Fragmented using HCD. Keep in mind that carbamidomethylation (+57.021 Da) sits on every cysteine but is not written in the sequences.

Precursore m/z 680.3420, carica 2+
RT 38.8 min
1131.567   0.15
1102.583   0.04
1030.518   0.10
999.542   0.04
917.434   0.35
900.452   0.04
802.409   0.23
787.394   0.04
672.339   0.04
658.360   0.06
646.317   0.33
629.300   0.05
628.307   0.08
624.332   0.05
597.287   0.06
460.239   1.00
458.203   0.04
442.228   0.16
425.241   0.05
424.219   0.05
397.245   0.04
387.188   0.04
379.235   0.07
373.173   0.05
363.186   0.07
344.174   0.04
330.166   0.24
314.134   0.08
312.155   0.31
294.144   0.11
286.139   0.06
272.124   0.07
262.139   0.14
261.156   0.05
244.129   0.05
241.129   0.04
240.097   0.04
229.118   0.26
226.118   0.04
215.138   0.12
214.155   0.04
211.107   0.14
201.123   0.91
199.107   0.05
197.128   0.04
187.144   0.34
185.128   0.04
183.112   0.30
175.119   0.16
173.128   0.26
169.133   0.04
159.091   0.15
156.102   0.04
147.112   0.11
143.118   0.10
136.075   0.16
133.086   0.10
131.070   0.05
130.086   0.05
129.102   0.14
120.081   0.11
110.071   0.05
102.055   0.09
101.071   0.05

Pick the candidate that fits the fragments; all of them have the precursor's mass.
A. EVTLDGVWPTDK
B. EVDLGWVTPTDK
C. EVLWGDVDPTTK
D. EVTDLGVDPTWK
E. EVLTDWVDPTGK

A = EVTLDGVWPTDK.

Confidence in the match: almost certain, 99%
Ions assigned: {"102.055": "a1", "129.102": "y1-H2O", "130.086": "y1-NH3", "147.112": "y1", "159.091": "imm(W)", "187.144": "int TL-CO", "197.128": "int TL-H2O", "199.107": "int PT", "201.123": "a2", "211.107": "b2-H2O", "215.138": "int TL", "229.118": "b2", "244.129": "y2-H2O", "262.139": "y2", "272.124": "int DGV", "286.139": "int LDG", "312.155": "b3-H2O", "314.134": "int PTD", "330.166": "b3", "363.186": "y3", "387.188": "int TLDG", "425.241": "b4-H2O", "442.228": "y4-H2O", "458.203": "int DGVW", "460.239": "y4", "597.287": "b6-H2O", "628.307": "y5-H2O", "646.317": "y5", "802.409": "y7", "900.452": "b8", "917.434": "y8", "1030.518": "y9", "1131.567": "y10"}